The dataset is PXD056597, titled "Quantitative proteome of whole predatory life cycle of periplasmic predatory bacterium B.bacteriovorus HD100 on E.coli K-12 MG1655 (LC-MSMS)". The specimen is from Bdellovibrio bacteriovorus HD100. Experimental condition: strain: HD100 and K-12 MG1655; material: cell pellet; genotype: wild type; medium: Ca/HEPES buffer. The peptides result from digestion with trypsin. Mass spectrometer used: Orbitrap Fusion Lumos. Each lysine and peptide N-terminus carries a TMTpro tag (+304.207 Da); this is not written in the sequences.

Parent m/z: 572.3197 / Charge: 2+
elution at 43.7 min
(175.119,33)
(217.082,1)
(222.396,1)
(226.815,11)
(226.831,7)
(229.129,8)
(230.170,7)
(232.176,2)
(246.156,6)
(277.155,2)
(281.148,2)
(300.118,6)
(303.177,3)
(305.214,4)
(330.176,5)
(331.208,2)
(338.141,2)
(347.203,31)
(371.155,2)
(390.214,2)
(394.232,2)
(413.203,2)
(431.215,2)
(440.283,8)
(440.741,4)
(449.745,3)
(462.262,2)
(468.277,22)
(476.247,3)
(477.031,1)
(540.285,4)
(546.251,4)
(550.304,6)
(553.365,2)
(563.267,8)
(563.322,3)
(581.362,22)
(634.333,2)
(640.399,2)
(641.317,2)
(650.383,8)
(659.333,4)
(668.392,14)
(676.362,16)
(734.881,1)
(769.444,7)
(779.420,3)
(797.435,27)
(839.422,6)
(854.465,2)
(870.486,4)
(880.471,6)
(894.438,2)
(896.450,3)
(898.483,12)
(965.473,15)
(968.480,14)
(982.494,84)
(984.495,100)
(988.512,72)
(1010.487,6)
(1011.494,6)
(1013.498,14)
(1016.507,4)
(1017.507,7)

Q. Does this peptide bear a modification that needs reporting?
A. None to report.

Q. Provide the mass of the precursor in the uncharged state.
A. Mass (neutral) 1142.625 Da, computed as (m/z − 1.00728) × 2.

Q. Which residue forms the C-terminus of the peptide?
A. That is arginine (R).

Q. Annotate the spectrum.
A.
ion	m/z
y1	175.119
y3	347.203
b4	797.435
b1	468.277
b2	581.362
y6	676.362
b3	668.392
b5	898.483
b3-H2O	650.383
y2-NH3	229.129
a1	440.283
a4	769.444
b5-H2O	880.471
y2	246.156
y3-NH3	330.176
tag ion	305.214
y6-NH3	659.333
a5	870.486
y5-NH3	546.251
b4-H2O	779.420
y4	476.247
int(LSET)	431.215
a2	553.365
a3	640.399

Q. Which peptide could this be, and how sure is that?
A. YLSETAR
Certainty: firm, 99%
Competing matches: none